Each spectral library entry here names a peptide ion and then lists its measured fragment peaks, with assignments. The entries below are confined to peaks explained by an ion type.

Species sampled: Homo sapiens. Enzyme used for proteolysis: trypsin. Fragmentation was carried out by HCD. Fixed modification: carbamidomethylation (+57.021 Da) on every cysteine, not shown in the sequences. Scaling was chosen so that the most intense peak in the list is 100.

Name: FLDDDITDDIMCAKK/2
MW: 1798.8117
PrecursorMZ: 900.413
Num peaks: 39
120.081 100 Imm-F
129.102 21 y1-H2O
130.086 5 y1-NH3
147.113 5 y1
200.140 7 internal AK
201.123 8 internal LD-CO
204.080 2 internal CA-CO
229.118 9 internal LD
231.061 6 internal DD
232.076 7 internal CA
233.165 93 a2
257.199 3 y2-H2O
261.160 25 b2
275.208 11 y2
292.078 5 internal MC
330.166 2 internal DIT
332.108 10 internal TDD
344.146 13 internal LDD
346.088 31 internal DDD
346.244 10 y3
360.169 7 internal CAK
363.116 6 internal MCA
376.187 11 b3
445.193 10 internal DDIT
459.172 22 internal LDDD
491.211 9 b4
506.275 28 y4
606.241 12 b5
637.316 23 y5
750.400 17 y6
865.425 14 y7
935.399 2 b8
980.454 16 y8
1063.493 2 y9-H2O
1081.500 48 y9
1194.583 15 y10
1309.615 8 y11
1424.637 6 y12
1539.661 18 y13
Confidence: 99%